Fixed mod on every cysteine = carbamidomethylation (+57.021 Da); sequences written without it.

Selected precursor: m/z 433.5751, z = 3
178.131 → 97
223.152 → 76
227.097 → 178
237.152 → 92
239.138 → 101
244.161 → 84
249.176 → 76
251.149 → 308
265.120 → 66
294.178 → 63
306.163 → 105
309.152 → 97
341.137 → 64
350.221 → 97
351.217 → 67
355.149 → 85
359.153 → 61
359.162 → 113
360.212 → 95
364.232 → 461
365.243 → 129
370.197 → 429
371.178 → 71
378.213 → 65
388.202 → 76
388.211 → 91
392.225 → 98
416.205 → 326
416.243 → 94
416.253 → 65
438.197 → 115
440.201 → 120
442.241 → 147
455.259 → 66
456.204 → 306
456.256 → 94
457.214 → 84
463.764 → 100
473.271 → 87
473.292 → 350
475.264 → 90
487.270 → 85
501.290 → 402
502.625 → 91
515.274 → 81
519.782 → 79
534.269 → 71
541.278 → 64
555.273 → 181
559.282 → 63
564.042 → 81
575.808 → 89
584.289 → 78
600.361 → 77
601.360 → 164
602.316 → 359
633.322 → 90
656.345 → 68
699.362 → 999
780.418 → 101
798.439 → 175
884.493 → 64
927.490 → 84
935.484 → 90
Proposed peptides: {"IHLHVPEGATPK": "99%"}
Modified residues: none
Molecular formula: C59H95N17O16
Calculated monoisotopic mass: 1297.7143 Da
Explained intensity: 43%
Cleavages seen: 8 of 11
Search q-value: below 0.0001
Source protein: Lon protease homolog, mitochondrial (LONP1, P36776)
Protein positions: 840-851
Organism: Homo sapiens
Cleavage: one end was not made by the enzyme
Stretches of unproven order: I1-H2, A9-T10, P11-K12
Annotation:
a2	223.152
y2	244.161
b2	251.149
internal EGAT	359.153
b3	364.232
y4	416.253
b8++	442.241
y5-H2O	455.259
internal PEGAT	456.204
y5	473.271
b4	501.290
b5	600.361
y6	602.316
y7	699.362
y8-H2O	780.418
y8	798.439
y9	935.484

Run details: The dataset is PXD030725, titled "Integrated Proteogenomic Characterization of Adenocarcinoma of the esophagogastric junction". Source species: Homo sapiens. Sample details: material: esophagogastric junction tissue. The digesting enzyme was trypsin. MS instrument: autoflex.